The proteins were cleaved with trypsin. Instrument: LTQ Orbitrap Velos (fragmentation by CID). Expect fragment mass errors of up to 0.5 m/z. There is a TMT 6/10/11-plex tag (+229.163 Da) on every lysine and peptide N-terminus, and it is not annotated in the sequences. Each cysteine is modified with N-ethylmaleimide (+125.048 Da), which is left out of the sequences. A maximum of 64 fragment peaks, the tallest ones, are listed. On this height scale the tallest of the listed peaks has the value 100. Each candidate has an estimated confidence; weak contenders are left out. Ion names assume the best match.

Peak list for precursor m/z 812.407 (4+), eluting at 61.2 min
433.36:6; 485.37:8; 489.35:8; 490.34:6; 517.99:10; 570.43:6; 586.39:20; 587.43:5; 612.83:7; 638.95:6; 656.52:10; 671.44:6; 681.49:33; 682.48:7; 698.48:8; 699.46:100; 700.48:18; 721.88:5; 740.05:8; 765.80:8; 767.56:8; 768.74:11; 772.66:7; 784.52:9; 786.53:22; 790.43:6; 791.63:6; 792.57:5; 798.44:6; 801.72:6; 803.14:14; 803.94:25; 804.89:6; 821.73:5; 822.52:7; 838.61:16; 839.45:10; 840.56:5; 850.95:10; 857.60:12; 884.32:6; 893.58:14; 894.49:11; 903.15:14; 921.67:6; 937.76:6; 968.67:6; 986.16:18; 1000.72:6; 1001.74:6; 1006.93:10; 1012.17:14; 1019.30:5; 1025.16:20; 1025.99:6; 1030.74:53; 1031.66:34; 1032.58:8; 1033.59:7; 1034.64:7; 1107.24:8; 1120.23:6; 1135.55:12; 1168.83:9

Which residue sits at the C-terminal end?
R, that is, arginine.

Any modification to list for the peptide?
Modifications to report: none.

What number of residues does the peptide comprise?
The peptide has 23 residues.

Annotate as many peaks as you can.
517.99 is y6++, 803.14 is y11++, 838.61 is y12++ +A, 903.15 is y13++ +E, 968.67 is y14++ +M, 1012.17 is y15++ +S, 1120.23 is y17++ +SE, 1168.83 is y18++ +P, 798.44 is b4, 612.83 is b8++, 656.52 is b9++ +S, 721.88 is b10++ +M, 786.53 is b11++ +E, 857.60 is b13++ +AA, 921.67 is b14++ +Q, 986.16 is b15++ +E, 1107.24 is b17++ +LE, 1025.16 is b22+++, 893.58 is b5-H2O, 586.39 is a2

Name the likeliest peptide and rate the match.
CRPSLPSESMEAAQELENQMKER (99%)